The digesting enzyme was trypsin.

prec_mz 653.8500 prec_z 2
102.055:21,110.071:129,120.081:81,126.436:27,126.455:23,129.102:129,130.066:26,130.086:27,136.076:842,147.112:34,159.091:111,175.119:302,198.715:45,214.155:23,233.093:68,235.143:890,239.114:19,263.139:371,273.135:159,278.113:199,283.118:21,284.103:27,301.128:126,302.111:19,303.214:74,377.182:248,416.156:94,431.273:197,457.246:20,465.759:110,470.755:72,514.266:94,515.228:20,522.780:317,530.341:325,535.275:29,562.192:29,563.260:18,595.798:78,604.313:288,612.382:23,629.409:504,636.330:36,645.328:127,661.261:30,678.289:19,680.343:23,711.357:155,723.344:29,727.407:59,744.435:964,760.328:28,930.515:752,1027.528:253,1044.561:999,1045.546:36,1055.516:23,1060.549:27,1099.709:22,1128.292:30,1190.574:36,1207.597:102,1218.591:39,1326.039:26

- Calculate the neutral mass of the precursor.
  The expression (m/z − 1.00728) × 2 evaluates to 1305.685 Da.

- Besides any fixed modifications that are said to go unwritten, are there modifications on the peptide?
  No reportable modification.

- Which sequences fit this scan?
  VYNWDVVQKR
ID confidence: very high

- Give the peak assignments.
  - Imm-Y, 136.076
- Imm-W, 159.091
- y1+, 175.119
- a2+, 235.143
- b2+, 263.139
- int(NW-CO), 273.135
- int(YN), 278.113
- int(NW), 301.128
- int(WD), 302.111
- y2+, 303.214
- b3+, 377.182
- int(NWD), 416.156
- y3+, 431.273
- y7-NH3++, 457.246
- y7++, 465.759
- y8-NH3++, 514.266
- int(NWDV), 515.228
- y8++, 522.780
- y4+, 530.341
- b4+, 563.260
- y9-NH3++, 595.798
- y9++, 604.313
- y5-NH3+, 612.382
- y5+, 629.409
- b5-NH3+, 661.261
- b5+, 678.289
- y6-NH3+, 727.407
- y6+, 744.435
- b6-NH3+, 760.328
- y7+, 930.515
- y8-NH3+, 1027.528
- y8+, 1044.561

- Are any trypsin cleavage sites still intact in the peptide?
  The chain stayed uncut after K9, which makes 1.